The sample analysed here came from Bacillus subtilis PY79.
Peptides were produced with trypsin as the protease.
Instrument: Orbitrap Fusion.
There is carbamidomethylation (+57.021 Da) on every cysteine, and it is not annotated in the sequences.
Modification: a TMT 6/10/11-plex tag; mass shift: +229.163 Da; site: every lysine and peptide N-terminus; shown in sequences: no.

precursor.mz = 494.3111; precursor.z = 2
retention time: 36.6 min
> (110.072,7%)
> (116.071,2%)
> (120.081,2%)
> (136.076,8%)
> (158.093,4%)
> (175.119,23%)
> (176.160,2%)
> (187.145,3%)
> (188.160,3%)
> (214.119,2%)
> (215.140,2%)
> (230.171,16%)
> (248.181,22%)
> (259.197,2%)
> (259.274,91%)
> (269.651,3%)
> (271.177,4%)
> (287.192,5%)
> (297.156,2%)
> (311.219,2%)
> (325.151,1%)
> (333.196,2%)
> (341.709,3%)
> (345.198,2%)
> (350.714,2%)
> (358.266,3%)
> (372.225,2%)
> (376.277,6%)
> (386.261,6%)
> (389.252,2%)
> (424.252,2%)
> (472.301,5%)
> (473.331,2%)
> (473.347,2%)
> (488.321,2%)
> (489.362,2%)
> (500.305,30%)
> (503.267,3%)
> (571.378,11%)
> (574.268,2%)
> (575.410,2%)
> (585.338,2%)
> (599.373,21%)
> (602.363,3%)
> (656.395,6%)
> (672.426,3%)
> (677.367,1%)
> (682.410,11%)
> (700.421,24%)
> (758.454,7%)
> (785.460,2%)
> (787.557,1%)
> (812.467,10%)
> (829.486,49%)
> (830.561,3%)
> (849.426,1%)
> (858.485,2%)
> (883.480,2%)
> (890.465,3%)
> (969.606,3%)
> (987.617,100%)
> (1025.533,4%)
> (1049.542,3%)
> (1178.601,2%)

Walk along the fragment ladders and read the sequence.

The 2+ precursor ion, m/z 494.3111, has neutral mass 986.608 Da.

Reading from the C-terminal end, the y series starts at water plus a proton (19.018):
y1 175.119: +156.101 = R
y3 389.252: +214.133 = a mass that would fit L/I + T
y4 488.321: +99.069 = V
y5 602.363: +114.042 = N
From the final y ion to the whole peptide (MH+): 385.25 = a mass that would fit R, or G + V, after taking off the terminal +229.16

b ions in order from the N-terminus, measured from a proton (1.007):
b1 287.192: +286.185 = G with the terminal +229.16
b2 386.261: +99.069 = V
b3 500.305: +114.044 = N
b4 599.373: +99.068 = V
b5 700.421: +101.048 = T
Last b ion to whole peptide (MH+, less water): 269.18 = a mass that would fit L/I + R

Joining the ladders at b 700.421 and y 175.119: 113.08 = L/I

Answer: the peptide is GVNVTIR, with calculated mass 986.608 Da. The mass differences alone cannot distinguish L from I.

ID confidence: 99%
What each peak is:
  175.12 y1 +R
  389.25 y3 +TI
  488.32 y4 +V
  602.36 y5 +N
  287.19 b1 +G
  386.26 b2 +V
  500.31 b3 +N
  599.37 b4 +V
  700.42 b5 +T
  158.09 y1-NH3
  271.18 y2-NH3
  372.23 y3-NH3
  585.34 y5-NH3
  682.41 b5-H2O
  259.20 a1
  358.27 a2
  571.38 a4
  672.43 a5
  987.62 precursor
  230.17 cleaved tag